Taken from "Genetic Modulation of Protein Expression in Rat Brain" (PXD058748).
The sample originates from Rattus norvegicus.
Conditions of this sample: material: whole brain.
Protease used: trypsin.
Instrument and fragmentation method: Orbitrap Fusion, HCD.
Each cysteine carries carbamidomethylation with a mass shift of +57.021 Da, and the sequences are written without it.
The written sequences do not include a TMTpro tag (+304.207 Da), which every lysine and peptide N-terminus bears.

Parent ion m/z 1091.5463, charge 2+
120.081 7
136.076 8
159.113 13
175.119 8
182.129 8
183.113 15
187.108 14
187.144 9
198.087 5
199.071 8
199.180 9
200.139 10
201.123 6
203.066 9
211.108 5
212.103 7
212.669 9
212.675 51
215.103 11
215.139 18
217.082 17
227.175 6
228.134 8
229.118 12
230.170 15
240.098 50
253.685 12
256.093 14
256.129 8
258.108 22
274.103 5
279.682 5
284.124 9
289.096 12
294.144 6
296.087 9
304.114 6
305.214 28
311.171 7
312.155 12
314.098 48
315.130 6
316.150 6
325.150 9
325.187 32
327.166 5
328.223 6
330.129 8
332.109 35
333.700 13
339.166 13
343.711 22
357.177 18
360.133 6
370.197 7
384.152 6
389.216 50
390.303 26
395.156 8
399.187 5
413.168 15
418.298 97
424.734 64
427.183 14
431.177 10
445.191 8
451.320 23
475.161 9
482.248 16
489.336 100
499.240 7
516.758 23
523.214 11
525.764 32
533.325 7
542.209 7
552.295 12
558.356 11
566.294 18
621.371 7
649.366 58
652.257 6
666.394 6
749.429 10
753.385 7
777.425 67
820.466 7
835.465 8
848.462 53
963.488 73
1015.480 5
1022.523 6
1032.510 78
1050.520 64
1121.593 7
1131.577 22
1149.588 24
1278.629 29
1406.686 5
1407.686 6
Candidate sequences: {"LACQADSVEQVDDTILT": "99%"}
PTMs: only the fixed ones
Chemical formula: C85[13C]7H153N21[15N]2O35S
Theoretical neutral mass: 2181.0796 Da
Matched intensity: 53%
Observed mass: 2181.078 Da
Annotated peaks: 215.139 y2-H2O, 256.093 internal-ADS-H2O, 274.103 internal-ADS, 305.214 tag ion, 314.098 internal-DDT-H2O, 315.130 internal-QAD, 316.150 internal-SVE, 328.223 y3-H2O, 330.129 internal-VDD, 332.109 internal-DDT, 339.166 internal-VEQ-H2O, 357.177 internal-VEQ, 360.133 internal-ACQ, 390.303 a1, 418.298 b1, 431.177 internal-DSVE, 445.191 internal-DDTI, 475.161 internal-CQAD, 489.336 b2, 621.371 a3, 649.366 b3, 749.429 a4, 777.425 b4, 820.466 a5, 848.462 b5, 963.488 b6, 1022.523 a7, 1032.510 b7-H2O, 1050.520 b7, 1121.593 a8, 1131.577 b8-H2O, 1149.588 b8, 1278.629 b9, 1406.686 b10, 1407.686 b10 isotope